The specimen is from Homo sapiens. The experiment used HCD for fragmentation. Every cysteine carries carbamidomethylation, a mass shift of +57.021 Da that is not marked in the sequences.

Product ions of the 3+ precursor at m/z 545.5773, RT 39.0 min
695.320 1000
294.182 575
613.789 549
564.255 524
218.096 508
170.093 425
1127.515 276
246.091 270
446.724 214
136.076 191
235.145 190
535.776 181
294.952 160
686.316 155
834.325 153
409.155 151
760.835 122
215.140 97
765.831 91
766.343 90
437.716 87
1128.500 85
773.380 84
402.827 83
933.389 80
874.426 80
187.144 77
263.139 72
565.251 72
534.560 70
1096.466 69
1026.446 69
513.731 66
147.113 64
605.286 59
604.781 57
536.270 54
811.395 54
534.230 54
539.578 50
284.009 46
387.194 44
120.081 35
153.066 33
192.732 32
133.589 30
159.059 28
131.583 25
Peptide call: NMYVTSEHTYDFK, probability 99%
Molecular formula: C73H103N17O24S | Calculated mass: 1633.7083 Da | Precursor error: +1.1 ppm | Bonds covered: 7 of 12 | Protein match: Ribonucleoside-diphosphate reductase large subunit (RRM1, P23921) | Position in protein: 452-464 | Observed mass: 1633.710 Da
Peak assignments:
* 695.32 = y11++
* 294.18 = y2
* 613.79 = y10++
* 564.26 = y9++
* 218.10 = a2
* 246.09 = b2
* 136.08 = imm(Y)
* 235.15 = internal YV-CO
* 686.32 = y11-H2O++
* 409.16 = b3
* 760.84 = y12++
* 263.14 = internal YV
* 1026.45 = y8
* 513.73 = y8++
* 147.11 = y1
* 605.29 = y10-H2O++ 13C
* 604.78 = y10-H2O++
* 539.58 = parent-H2O+++
* 120.08 = imm(F)